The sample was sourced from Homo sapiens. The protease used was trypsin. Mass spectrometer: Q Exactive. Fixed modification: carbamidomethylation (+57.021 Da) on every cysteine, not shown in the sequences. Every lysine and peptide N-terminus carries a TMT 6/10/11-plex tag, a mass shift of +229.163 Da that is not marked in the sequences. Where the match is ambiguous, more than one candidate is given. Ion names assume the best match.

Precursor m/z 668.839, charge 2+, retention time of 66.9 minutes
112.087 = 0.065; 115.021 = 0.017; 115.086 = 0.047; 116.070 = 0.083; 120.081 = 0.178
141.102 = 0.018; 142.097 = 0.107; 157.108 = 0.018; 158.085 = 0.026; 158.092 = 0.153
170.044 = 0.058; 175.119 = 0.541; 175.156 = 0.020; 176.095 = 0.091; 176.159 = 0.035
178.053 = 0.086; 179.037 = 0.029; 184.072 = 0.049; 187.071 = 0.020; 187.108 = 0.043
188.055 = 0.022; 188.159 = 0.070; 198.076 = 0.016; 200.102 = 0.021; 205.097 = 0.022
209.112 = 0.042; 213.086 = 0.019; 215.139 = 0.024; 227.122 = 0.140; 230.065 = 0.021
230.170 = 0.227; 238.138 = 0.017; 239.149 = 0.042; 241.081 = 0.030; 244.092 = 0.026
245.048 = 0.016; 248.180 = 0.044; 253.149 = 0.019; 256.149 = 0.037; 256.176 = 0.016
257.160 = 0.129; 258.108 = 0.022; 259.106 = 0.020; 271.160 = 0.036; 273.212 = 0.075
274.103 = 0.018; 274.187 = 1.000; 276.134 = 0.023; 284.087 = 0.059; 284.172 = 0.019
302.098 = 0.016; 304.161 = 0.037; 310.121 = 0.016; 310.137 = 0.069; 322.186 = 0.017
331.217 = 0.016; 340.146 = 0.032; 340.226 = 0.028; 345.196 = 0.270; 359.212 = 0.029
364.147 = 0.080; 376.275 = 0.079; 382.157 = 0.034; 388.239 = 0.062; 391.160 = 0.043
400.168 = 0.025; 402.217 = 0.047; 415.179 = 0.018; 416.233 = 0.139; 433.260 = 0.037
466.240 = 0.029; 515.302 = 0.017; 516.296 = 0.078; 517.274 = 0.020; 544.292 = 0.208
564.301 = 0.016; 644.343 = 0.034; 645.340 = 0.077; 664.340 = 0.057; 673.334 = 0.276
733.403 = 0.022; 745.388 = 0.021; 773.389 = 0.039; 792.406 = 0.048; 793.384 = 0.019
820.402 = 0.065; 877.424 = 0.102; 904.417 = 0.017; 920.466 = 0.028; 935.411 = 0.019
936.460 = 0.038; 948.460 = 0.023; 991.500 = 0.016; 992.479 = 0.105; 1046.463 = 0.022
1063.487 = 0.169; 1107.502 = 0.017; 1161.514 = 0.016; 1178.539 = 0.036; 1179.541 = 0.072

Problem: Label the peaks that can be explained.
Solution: 175.119 y1+ | 274.187 y2+ | 517.274 y5+ | 664.340 y6+ | 793.384 y7+ | 992.479 y9+ | 345.196 b1+ | 416.233 b2+ | 544.292 b3+ | 673.334 b4+ | 820.402 b5+ | 877.424 b6+ | 948.460 b7+ | 1063.487 b8+ | 157.108 y1-H2O+ | 158.092 y1-NH3+ | 256.176 y2-H2O+ | 257.160 y2-NH3+ | 904.417 y8-NH3+ | 1046.463 b8-NH3+ | 388.239 a2+ | 516.296 a3+ | 645.340 a4+ | 792.406 a5+ | 920.466 a7+ | 187.071 AD internal | 200.102 AQ internal | 205.097 FG internal | 244.092 GAD internal | 258.108 QE internal | 276.134 FGA internal | 391.160 FGAD internal | 112.087 imm(R-NH3) | 120.081 imm(F) | 230.170 whole tag

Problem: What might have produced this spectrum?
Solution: {"DAQEFGADVR": "99%"}

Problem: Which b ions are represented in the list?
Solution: b1, b2, b3, b4, b5, b6, b7 and b8.

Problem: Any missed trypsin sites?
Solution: Zero missed sites.